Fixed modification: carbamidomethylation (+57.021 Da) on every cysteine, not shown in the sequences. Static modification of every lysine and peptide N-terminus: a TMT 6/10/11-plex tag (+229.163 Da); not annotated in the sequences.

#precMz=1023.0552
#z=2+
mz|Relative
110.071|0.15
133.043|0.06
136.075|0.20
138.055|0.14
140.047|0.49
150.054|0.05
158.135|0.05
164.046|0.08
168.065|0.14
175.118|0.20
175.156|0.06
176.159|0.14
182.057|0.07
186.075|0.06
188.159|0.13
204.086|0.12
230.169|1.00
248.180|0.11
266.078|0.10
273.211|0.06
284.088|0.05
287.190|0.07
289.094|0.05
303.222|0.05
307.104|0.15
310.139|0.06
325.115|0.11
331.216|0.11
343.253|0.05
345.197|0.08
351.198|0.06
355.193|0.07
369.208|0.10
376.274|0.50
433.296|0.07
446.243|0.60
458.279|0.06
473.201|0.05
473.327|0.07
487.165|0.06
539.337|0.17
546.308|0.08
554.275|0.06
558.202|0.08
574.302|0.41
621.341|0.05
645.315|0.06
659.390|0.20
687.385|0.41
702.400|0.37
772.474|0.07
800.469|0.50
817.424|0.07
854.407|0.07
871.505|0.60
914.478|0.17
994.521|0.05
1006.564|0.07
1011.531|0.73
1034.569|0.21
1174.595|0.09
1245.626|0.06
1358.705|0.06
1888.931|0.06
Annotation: 376.27 y1 +K, 539.34 y2 +Y, 702.40 y3 +Y, 817.42 y4 +D, 914.48 y5 +P, 1011.53 y6 +P, 1174.60 y7 +Y, 1245.63 y8 +A, 1358.71 y9 +L, 331.22 b1 +T, 446.24 b2 +D, 574.30 b3 +Q, 687.39 b4 +I, 800.47 b5 +L, 871.51 b6 +A, 1034.57 b7 +Y, 303.22 a1, 546.31 a3, 659.39 a4, 772.47 a5, 310.14 internal PPD, 473.20 internal YPPD, 136.08 Imm-Y, 230.17 intact tag
Top hit: TDQILAYPPDYYK
P(correct): 99%
Elemental formula: C91[13C]8H147N17[15N]2O27; Calculated monoisotopic mass: 2044.0923 Da; Precursor error: +1.7 ppm; Matched intensity: 64%; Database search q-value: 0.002; Protein's organism: Nematostella vectensis

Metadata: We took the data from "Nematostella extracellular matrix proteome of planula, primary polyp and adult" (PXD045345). The material is from Nematostella vectensis. Experimental condition: material: decellularized mesoglea (extracellular matrix). Digested with trypsin. Acquisition was done on Q Exactive.